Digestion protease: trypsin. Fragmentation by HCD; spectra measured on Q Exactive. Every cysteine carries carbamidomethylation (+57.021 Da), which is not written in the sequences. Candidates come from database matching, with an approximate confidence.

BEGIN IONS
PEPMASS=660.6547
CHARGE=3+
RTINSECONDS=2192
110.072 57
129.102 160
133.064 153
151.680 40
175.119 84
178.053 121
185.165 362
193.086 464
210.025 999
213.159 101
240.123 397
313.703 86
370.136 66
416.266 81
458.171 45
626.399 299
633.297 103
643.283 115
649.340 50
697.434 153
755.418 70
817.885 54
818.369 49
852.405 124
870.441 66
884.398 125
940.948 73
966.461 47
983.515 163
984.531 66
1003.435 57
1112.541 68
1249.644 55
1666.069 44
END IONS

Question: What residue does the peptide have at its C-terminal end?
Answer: Arginine (R).

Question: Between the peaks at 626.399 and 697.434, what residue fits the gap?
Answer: Gap of 71.035 observed, consistent with residue mass 71.037 for alanine (A).

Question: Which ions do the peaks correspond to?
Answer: 110.072: H immonium, 175.119: y1, 185.165: a2, 213.159: b2, 313.703: y5++, 416.266: y3, 626.399: y5, 697.434: y6, 817.885: y14-H2O++, 818.369: y14-NH3++, 852.405: y15-CH4SO++, 884.398: y15++, 940.948: y16++, 983.515: y9, 1249.644: y11

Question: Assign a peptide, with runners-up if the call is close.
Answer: {"VLDQQM(ox)HEGNDAPLLQR": "90%"}

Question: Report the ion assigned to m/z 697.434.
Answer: The ion y6 accounts for m/z 697.434: the last 6 residues (APLLQR), charge 1+.

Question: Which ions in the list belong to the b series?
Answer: b2.

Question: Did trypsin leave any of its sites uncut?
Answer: Missed sites: 0.